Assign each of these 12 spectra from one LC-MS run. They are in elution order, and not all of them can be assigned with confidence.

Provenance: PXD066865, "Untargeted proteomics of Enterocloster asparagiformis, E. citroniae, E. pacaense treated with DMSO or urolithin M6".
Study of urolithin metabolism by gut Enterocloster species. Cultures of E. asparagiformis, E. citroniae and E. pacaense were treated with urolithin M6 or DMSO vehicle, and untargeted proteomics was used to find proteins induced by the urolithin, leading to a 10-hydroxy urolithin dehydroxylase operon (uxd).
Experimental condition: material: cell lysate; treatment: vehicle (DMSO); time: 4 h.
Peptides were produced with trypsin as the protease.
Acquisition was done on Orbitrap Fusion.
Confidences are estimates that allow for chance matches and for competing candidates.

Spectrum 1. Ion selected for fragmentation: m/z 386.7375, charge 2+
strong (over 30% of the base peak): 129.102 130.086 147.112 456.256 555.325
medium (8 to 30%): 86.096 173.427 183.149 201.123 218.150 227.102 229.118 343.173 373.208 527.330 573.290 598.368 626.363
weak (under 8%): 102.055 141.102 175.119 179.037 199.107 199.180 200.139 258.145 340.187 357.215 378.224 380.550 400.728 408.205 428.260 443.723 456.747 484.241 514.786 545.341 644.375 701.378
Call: RGELVAK - 70%; alternatively none of these - 30%
Explained peaks: immonium L/I 86.096 | immonium E 102.055 | y(1)-H2O 129.102 | y(1)-NH3 130.086 | y(1) 147.112 | y(2)-H2O 200.139 | y(2)-NH3 201.123 | y(2) 218.150 | b(3) 343.173 | precursor-NH3^2 378.224 | a(4) 428.260 | b(4) 456.256 | a(5) 527.330 | b(5) 555.325 | a(6) 598.368 | b(6) 626.363

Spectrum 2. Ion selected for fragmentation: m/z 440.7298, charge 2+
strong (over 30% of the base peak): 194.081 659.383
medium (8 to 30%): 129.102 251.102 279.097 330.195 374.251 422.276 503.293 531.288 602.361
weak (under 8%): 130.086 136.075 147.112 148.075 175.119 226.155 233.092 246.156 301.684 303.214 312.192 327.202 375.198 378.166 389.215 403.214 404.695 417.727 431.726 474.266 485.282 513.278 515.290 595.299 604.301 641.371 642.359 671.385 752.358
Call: DYVEAKR - 85%; alternatively none of these - 15%
Molecular formula: C38H61N11O13
Calculated mass: 879.4450 Da
Explained intensity: 30%
Protein match: ATP-binding cassette domain-containing protein (ABID13_004513, A0A3E2VRB8)
Organism: Enterocloster citroniae
Residues the ladder does not order: D1-Y2
Explained peaks: immonium Y 136.075 | y(1) 175.119 | a(2) 251.102 | b(2) 279.097 | y(5)^2 301.684 | y(2) 303.214 | y(3) 374.251 | b(3) 378.166 | precursor-H2O^2 431.726 | y(4)-H2O 485.282 | y(4) 503.293 | y(5) 602.361

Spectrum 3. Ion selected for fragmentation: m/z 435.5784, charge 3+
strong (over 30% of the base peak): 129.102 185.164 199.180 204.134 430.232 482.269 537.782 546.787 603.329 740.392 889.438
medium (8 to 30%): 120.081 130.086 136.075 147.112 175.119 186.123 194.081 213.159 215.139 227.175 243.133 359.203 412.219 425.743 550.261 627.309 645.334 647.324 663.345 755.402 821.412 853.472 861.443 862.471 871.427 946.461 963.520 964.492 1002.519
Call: IIEKYDLAPSR - 40%; alternatively none of these - 60%
Explained peaks: immonium Y 136.075 | y(1) 175.119 | a(2) 199.180 | b(2) 227.175 | y(3) 359.203 | y(7) 821.412

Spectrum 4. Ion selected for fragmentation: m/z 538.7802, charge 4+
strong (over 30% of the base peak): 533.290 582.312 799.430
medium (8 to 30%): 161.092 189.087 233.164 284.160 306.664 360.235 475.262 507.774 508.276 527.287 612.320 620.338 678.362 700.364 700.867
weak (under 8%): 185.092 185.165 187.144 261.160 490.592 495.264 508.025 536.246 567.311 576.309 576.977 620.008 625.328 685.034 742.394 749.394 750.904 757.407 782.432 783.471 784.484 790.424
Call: no confident match

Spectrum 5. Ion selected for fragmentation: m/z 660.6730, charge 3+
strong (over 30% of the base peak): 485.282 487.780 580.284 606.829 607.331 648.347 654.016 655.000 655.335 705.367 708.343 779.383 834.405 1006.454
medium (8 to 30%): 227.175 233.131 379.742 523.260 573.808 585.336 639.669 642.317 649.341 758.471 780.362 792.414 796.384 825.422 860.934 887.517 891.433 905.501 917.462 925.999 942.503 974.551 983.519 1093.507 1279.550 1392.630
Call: RTNLYAEGDSDGIKALEK - 90%
Molecular formula: C84H138N24O31
Calculated mass: 1978.9960 Da
Explained intensity: 26%
Residues the ladder does not order: R1-L4, A6-D11, K14-A15, L16-E17
Explained peaks: y(7)^2 379.742 | b(4) 485.282 | b(5) 648.347 | precursor-NH3^3 655.000 | precursor-NH3^3 iso1 655.335 | y(7) 758.471 | b(15)^2 796.384 | b(17)^2 917.462 | b(12) 1279.550 | b(13) 1392.630

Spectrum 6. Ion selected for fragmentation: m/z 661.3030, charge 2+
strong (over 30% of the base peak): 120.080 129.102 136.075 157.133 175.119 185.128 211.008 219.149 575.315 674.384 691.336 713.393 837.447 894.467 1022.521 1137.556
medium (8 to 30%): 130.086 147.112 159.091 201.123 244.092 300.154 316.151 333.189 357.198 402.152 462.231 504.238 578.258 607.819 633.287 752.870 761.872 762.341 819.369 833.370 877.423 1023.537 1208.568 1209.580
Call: no peptide assigned
A peptide near this m/z would explain some peaks: IADQGYVLETGR, charge 2, m/z 661.34; its peaks: y(1) 175.119 | b(2) 185.128 | b(3) 300.154 | y(3) 333.189 | y(4) 462.231 | y(5) 575.315 | y(6) 674.384 | y(7) 837.447 | y(8) 894.467 | y(9) 1022.521 | y(10) 1137.556

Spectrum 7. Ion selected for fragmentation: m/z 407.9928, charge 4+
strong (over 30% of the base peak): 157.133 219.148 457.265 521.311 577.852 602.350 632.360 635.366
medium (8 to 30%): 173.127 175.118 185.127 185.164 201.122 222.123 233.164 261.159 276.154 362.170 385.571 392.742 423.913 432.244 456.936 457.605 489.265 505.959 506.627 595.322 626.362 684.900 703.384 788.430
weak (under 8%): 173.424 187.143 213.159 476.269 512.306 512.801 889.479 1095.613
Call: LFVDIKEIKRPDR - 98%
Molecular formula: C74H125N21O20
Calculated mass: 1627.9410 Da
Explained intensity: 54%
Protein match: Small ribosomal subunit protein uS3 (rpsC, A0A3E2V8G9)
Organism: Enterocloster citroniae
Residues the ladder does not order: I8-D12
Explained peaks: y(1) 175.118 | a(2) 233.164 | b(2) 261.159 | internal FVD 362.170 | y(9)^3 385.571 | y(6)^2 392.742 | y(10)^3 423.913 | y(11)^3 456.936 | y(7)^2 457.265 | y(12)^3 505.959 | y(8)-H2O^2 512.306 | y(8)-NH3^2 512.801 | y(8)^2 521.311 | y(9)^2 577.852 | y(10)-H2O^2 626.362 | y(10)^2 635.366 | y(11)^2 684.900

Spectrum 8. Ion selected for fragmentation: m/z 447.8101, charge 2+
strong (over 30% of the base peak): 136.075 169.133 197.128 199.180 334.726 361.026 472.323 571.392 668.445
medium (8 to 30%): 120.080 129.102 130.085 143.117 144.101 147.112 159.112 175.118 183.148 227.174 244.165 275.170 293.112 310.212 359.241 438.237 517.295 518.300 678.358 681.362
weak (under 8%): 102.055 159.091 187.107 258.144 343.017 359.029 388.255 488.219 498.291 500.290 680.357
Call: LIPVIIAR - 90%
Molecular formula: C43H79N11O9
Calculated mass: 893.6062 Da
Explained intensity: 60%
Protein match: Aminoacetone oxidase family FAD-binding enzyme (ABID13_000077, A0AA41FBV0)
Organism: Enterocloster citroniae
Residues the ladder does not order: I6-A7
Explained peaks: internal PV-CO 169.133 | y(1) 175.118 | internal PV 197.128 | a(2) 199.180 | b(2) 227.174 | internal IPV 310.212 | y(6)^2 334.726 | y(3) 359.241 | y(4) 472.323 | y(5) 571.392 | y(6) 668.445

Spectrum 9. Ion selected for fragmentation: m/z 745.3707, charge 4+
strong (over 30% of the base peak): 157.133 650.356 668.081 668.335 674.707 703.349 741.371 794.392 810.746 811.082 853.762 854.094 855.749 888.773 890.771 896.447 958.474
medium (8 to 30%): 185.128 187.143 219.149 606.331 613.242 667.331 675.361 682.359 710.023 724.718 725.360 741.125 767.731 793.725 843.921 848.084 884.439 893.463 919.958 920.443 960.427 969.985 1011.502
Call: no confident match

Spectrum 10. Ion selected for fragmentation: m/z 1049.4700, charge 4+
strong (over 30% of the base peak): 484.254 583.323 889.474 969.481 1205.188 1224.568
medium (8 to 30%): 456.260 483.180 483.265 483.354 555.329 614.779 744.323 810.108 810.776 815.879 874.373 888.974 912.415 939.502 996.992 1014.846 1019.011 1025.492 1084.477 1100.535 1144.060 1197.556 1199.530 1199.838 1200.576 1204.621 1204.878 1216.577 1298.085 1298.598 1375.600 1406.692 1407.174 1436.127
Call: VPTWVPENC[+58.0055]IQC[+58.0055]NFC[+58.0055]SYVC[+58.0055]PHAVIRPVAMTADEAAK - 90%
Protein match: Pyruvate:ferredoxin oxidoreductase (nifJ, A0A3E2VL12)
Organism: Enterocloster citroniae
Explained peaks: a(4) 456.260 | b(4) 484.254 | a(5) 555.329 | b(5) 583.323 | y(17)^2 888.974 | y(17)^2 iso1 889.474 | y(18)^2 969.481 | y(19)^2 1019.011 | b(9) 1084.477 | y(20)^2 1100.535 | y(21)^2 1144.060 | b(10) 1197.556 | y(22)^2 1224.568

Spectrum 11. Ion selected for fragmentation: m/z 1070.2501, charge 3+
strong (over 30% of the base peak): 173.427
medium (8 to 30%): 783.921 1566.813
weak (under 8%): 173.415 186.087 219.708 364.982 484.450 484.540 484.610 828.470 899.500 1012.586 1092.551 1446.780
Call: TIEAFLEVLSSKQPVPGGGGASALAGALGNALGR - 60%; alternatively none of these - 40%
Explained peaks: internal GGA 186.087 | y(19)^2 783.921 | y(9) 828.470 | y(10) 899.500 | y(11) 1012.586 | b(13) 1446.780 | y(19) 1566.813

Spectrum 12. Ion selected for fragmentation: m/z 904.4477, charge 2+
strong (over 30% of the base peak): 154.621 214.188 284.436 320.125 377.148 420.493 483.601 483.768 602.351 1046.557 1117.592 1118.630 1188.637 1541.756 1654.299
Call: VGGGDSFAAGLIC[+58.0055]GLLDGK - 60%; alternatively none of these - 40%
Explained peaks: y(6) 602.351 | y(10) 1046.557 | y(11) 1117.592 | y(12) 1188.637